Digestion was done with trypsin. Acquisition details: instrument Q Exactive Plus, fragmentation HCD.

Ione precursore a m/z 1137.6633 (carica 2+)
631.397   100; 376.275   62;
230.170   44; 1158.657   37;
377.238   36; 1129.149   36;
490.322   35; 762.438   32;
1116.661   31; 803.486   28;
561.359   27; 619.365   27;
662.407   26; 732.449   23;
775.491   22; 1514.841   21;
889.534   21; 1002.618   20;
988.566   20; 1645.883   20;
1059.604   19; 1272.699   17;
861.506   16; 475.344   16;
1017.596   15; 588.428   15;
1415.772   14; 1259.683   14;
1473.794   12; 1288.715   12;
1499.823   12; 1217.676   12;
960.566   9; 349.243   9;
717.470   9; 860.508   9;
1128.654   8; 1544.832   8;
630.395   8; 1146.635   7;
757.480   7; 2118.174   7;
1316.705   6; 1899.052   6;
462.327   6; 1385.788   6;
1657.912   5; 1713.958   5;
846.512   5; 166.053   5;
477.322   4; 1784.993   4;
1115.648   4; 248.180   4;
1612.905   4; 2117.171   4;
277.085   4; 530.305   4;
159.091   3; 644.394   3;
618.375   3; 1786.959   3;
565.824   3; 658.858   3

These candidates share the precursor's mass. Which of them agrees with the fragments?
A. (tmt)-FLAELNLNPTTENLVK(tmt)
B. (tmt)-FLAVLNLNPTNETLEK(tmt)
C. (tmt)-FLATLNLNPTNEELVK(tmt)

C; (tmt)-FLATLNLNPTNEELVK(tmt).

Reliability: near certain, 99%
Fragment annotation: 230.170 is tag ion; 349.243 is a1; 376.275 is y1; 377.238 is b1; 462.327 is a2; 475.344 is y2; 490.322 is b2; 561.359 is b3; 588.428 is y3; 644.394 is b4-H2O; 662.407 is b4; 717.470 is y4; 757.480 is b5-H2O; 775.491 is b5; 846.512 is y5; 889.534 is b6; 1002.618 is b7; 1116.661 is b8; 1128.654 is parent-H2O^2+; 1129.149 is parent-NH3^2+; 1158.657 is y8; 1272.699 is y9; 1385.788 is y10; 1499.823 is y11; 1612.905 is y12; 1713.958 is y13; 1784.993 is y14; 1899.052 is b15